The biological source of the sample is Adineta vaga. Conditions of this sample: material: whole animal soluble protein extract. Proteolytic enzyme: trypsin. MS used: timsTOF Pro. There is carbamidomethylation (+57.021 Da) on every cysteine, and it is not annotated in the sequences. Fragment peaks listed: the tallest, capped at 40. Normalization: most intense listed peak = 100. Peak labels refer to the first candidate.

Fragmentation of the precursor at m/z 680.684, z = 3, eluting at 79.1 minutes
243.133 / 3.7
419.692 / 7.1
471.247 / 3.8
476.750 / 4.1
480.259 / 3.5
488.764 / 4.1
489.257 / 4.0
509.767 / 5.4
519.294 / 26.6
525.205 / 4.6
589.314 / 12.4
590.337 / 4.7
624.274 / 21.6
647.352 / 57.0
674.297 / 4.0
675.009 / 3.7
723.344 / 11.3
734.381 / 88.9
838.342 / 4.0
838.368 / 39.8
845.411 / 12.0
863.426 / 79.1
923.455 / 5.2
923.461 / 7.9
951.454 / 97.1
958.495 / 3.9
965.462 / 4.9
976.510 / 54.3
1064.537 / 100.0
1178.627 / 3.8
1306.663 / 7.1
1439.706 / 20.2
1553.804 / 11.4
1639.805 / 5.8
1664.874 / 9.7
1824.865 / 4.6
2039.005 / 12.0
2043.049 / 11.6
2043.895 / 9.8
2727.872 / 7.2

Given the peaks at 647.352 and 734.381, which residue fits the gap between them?
The peaks are 87.029 apart, matching serine (S) with residue mass 87.032.

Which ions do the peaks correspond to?
y5 519.294
y7 +GA 647.352
y8 +S 734.381
y9 +E 863.426
y10 +L 976.510
b5 525.205
b6 +V 624.274
b7 +V 723.344
b8 +D 838.368
b8²⁺ 419.692
b9 +L 951.454
b10 +L 1064.537
b11²⁺ +L 589.314
b12 +E 1306.663
y9-H2O 845.411
y10-H2O 958.495
a9 923.461
parent-NH3³⁺ 675.009
internal LE 243.133

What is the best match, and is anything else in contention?
SGHDQVVDLLLESGAPFGAK
Certainty: 99%

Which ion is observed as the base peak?
Identity of m/z 1064.537: b10 - the first 10 residues (SGHDQVVDLL), charge 1+.

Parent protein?
Ankyrin (EDS130_LOCUS21676, A0A814RJC1, Adineta ricciae), residues 247 to 266 (shared; other genes: 11).